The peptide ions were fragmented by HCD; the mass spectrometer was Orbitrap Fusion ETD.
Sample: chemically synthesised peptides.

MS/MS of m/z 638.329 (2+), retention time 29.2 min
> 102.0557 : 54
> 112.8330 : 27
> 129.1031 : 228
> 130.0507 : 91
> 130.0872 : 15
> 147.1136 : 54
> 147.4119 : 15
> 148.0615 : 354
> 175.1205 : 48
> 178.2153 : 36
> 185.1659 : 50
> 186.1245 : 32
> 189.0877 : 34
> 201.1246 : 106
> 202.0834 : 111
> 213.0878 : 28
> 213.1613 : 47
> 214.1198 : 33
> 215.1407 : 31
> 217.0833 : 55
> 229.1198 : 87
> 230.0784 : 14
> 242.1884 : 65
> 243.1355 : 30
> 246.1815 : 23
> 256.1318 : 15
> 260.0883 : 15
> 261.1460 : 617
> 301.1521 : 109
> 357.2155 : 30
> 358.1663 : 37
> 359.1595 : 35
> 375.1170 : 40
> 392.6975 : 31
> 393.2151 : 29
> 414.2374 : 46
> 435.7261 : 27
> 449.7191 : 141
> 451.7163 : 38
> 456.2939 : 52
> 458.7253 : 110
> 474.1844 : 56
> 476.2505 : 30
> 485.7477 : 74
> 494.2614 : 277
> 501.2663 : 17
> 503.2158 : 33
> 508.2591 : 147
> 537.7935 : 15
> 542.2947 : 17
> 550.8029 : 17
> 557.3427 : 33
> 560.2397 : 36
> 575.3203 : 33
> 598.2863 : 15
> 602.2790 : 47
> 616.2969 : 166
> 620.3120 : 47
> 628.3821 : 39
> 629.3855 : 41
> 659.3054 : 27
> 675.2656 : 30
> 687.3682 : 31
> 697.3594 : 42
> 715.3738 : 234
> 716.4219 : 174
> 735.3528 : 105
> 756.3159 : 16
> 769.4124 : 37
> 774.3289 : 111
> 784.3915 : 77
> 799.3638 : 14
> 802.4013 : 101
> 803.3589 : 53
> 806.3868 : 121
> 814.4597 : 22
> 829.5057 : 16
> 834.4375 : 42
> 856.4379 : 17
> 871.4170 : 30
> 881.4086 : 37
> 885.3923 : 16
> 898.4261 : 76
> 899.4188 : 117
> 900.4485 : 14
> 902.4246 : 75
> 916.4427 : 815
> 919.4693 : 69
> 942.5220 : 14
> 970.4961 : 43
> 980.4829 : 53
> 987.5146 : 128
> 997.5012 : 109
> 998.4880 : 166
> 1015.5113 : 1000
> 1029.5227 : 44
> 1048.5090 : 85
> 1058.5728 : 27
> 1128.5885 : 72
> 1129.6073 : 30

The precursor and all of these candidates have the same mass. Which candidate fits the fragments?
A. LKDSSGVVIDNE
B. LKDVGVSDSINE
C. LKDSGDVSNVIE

C
b and y ion matches: 6 for A, 7 for B and 12 for C.

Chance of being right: 99%
Matched peaks: y1 +E 148.0615; y2 +I 261.1460; b2 +LK 242.1884; b3 +D 357.2155; b5 +SG 501.2663; b6 +D 616.2969; b8 +VS 802.4013; b9 +N 916.4427; b9^2 458.7253; b10 +V 1015.5113; b10^2 508.2591; b11 +I 1128.5885; y1-H2O 130.0507; y2-H2O 243.1355; b6-H2O 598.2863; b7-H2O 697.3594; b8-H2O 784.3915; b8-H2O^2 392.6975; b9-H2O 898.4261; b9-NH3 899.4188; b9-H2O^2 449.7191; b10-H2O 997.5012; b10-NH3 998.4880; a10 987.5146; VI-CO internal 185.1659; NV-CO internal 186.1245; SN internal 202.0834; VI internal 213.1613; NV internal 214.1198; DSG internal 260.0883; VSN internal 301.1521; SGDV internal 359.1595; DSGD internal 375.1170; SNVI internal 414.2374; E immonium 102.0557; b11 iso1 1129.6073